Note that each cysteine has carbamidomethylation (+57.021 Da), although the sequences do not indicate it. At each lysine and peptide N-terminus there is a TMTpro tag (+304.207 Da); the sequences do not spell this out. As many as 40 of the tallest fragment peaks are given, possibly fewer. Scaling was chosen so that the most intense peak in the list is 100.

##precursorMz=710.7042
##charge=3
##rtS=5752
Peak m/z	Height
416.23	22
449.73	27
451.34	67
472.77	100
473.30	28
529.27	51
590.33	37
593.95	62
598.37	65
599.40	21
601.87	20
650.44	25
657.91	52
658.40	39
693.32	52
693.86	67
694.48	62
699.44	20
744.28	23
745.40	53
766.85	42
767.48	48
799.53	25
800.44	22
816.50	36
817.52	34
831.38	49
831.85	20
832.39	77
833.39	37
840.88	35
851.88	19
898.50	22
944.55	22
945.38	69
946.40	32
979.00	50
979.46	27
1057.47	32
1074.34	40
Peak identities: no ion series assigned
Proposed peptides: unassigned
Precursor neutral mass: 2129.091 Da

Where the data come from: Sampled organism(s): Streptomyces formicae. Proteolysis was carried out with trypsin. Fragmentation was carried out by CID, with Orbitrap Eclipse as the instrument. The fragment scans are low resolution (about ±0.5 m/z).